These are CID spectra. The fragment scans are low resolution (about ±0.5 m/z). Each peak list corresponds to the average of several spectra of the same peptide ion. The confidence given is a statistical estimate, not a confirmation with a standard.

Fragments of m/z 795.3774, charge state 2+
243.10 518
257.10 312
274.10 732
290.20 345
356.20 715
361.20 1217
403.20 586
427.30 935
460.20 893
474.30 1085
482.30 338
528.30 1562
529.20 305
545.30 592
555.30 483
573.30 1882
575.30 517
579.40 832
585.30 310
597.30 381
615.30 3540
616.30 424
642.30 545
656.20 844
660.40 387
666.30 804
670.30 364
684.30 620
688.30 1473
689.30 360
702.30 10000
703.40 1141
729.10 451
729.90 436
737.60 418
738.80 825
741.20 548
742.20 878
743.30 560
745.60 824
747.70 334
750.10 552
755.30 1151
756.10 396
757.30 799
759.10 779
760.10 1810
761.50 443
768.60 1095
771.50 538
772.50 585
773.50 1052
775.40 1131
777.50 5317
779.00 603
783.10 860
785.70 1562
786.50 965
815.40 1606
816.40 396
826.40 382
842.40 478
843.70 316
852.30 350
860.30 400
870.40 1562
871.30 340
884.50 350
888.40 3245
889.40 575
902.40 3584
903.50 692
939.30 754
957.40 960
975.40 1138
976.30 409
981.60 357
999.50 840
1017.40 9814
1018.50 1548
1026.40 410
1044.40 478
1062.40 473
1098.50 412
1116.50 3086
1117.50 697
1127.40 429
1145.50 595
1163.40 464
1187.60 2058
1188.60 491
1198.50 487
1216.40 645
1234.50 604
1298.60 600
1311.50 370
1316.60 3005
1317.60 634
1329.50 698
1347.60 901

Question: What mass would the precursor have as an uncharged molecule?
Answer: The neutral mass is 1588.740 Da, from (m/z − 1.00728) × 2.

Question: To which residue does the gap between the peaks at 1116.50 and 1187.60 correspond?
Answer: They sit 71.10 apart, and that matches alanine (A) (residue mass 71.04).

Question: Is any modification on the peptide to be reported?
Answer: Yes, specifically carbamidomethylation on C2.

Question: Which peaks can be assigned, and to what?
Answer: 702.30 [y7]; 1017.40 [y10]; 902.40 [y9]; 615.30 [y6]; 888.40 [b8]; 1116.50 [y11]; 1316.60 [y13]; 1187.60 [y12]; 573.30 [b5]; 815.40 [y8]; 528.30 [y5]; 870.40 [b8-18]; 1018.50 [y10 isotope]; 688.30 [b6]; 703.40 [y7 isotope]; 975.40 [b9]; 775.40 [b7]; 474.30 [b4]; 957.40 [b9-18]; 427.30 [y4]; 1347.60 [b13]; 999.50 [y10-18]; 738.80 [y14^2]; 757.30 [b7-18]; 274.10 [b2]; 356.20 [y3]; 1117.50 [y11 isotope]; 903.50 [y9 isotope]; 1317.60 [y13 isotope]; 684.30 [y7-18]; 1234.50 [b12]; 1298.60 [y13-18]; 1145.50 [b11-18]; 545.30 [a5]; 403.20 [b3]; 889.40 [b8 isotope]; 243.10 [y2]; 1188.60 [y12 isotope]; 555.30 [b5-18]; 1044.40 [b10-18]; 1062.40 [b10]; 616.30 [y6 isotope]; 1098.50 [y11-18]; 976.30 [b9 isotope]; 816.40 [y8 isotope]; 597.30 [y6-18]; 670.30 [b6-18]; 689.30 [b6 isotope]; 884.50 [y9-18]; 871.30 [b8-18 isotope]; 529.20 [y5 isotope]

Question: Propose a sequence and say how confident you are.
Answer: IC(cam)EAVDSISSTAISH (secure, 99%)

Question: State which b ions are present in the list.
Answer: b2, b3, b4, b5, b6, b7, b8, b9, b10, b12 and b13.

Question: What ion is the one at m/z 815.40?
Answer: mz=815.40; ion=y8; description=the last 8 residues (ISSTAISH), charge 1+

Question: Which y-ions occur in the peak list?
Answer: y2, y3, y4, y5, y6, y7, y8, y9, y10, y11, y12, y13 and y14.

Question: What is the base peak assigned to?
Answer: The peak at m/z 702.30 is assigned to y7, which represents the last 7 residues (SSTAISH), charge 1+.